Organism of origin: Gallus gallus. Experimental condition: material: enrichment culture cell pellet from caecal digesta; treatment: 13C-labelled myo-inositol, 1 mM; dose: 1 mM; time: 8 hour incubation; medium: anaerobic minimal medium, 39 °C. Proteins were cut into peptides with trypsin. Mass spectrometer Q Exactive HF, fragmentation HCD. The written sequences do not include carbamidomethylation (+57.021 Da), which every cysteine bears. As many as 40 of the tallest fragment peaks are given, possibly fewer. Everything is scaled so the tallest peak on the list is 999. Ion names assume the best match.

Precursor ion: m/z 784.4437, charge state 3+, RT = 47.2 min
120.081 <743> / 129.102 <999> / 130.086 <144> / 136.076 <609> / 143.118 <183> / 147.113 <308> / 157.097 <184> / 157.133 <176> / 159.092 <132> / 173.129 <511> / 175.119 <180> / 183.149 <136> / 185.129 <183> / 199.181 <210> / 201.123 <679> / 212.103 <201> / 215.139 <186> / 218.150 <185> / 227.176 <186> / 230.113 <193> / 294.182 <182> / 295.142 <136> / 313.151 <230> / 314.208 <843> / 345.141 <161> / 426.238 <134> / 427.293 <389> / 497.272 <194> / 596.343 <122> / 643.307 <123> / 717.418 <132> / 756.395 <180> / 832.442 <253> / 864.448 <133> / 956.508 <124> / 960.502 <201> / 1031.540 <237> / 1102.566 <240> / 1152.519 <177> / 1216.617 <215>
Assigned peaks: 129.102 is y1-H2O; 314.208 is b3; 201.123 is b2; 173.129 is a2; 427.293 is b4; 147.113 is y1; 832.442 is y8; 1102.566 is y11; 1031.540 is y10; 313.151 is int(PNT); 1216.617 is y12; 199.181 is int(LL-CO); 212.103 is int(PN); 960.502 is y9; 497.272 is int(PNTLA); 215.139 is int(TL); 227.176 is int(LL); 218.150 is y2; 185.129 is int(LA); 157.133 is int(LA-CO); 130.086 is y1-NH3; 295.142 is int(PNT-H2O); 426.238 is int(IPNT); 717.418 is y7; 596.343 is int(PNTLAV)
Candidate sequences:
1. SLLIIPNTLAVNAAQDATDLVAK (99%)
Elemental formula: C104H179N27O34
Monoisotopic mass: 2350.3108 Da
Backbone bonds with an ion: 11 of 22
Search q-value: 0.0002
Source protein: T-complex protein 1 subunit alpha (TCP1, Q5ZMG9)
Order not shown by the fragments: S1-L2, I5-V11, A17-V21